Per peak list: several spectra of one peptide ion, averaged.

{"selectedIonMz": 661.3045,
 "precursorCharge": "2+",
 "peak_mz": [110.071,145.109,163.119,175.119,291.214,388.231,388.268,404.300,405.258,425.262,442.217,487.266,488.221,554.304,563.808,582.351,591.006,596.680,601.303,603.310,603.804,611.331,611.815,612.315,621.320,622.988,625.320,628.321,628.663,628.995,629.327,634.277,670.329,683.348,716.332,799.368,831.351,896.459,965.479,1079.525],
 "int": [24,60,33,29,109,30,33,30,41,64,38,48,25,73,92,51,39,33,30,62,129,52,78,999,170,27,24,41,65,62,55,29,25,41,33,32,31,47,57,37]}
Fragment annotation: y1 +R 175.119 | y3 +HL 425.262 | y4 +E 554.304 | y5 +E 683.348 | y7 +NV 896.459 | y8-H3PO4 965.479 | b3-H3PO4 442.217 | b5-H3PO4 670.329 | b6-H3PO4 799.368 | parent-H3PO4++ 612.315 | imm(H) 110.071 | cleaved tag 145.109
Putative IDs: {"[iTRAQ4plex]-NS[Phospho]NVEEHLR": 0.99}
Modified residues: an iTRAQ 4-plex tag on the N-terminus and phosphorylation on S2; Elemental formula: C48[13C]3H85N17[15N]O21P; Calculated mass: 1320.5945 Da; Bonds covered: 5 of 8

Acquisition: The sample was sourced from Plasmodium falciparum. The technique used to fragment the peptides was HCD.